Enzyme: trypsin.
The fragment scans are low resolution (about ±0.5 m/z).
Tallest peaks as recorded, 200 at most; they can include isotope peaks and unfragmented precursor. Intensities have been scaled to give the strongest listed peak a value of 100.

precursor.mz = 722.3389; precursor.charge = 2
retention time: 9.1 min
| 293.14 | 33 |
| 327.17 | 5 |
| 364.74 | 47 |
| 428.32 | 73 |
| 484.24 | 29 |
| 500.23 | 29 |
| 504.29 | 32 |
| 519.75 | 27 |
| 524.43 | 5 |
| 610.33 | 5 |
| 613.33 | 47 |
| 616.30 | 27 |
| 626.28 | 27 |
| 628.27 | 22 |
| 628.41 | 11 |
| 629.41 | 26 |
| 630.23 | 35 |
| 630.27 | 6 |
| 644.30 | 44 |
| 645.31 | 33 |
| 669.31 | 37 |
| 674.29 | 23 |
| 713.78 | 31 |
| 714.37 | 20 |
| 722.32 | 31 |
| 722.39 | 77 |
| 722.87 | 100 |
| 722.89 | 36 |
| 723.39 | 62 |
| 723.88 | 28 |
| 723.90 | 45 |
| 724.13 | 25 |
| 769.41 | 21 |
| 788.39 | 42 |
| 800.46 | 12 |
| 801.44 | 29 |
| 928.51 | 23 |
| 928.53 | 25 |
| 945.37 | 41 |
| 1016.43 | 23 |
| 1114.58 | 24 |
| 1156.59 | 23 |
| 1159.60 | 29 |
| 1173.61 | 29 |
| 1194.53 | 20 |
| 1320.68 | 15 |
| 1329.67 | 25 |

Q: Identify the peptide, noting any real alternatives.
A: NSAGDAQGDEAPALK
Certainty: 0.99

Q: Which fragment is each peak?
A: 428.32 [y4] | 644.30 [b7] | 945.37 [b10] | 713.78 [precursor-18^2] | 500.23 [y10^2] | 626.28 [b7-18] | 928.53 [y9] | 1329.67 [y14] | 1114.58 [y11] | 1016.43 [b11] | 628.27 [y6] | 800.46 [y8] | 610.33 [y6-18]

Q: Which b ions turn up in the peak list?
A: b7, b10 and b11.

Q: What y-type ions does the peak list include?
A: y4, y6, y8, y9, y10, y11 and y14.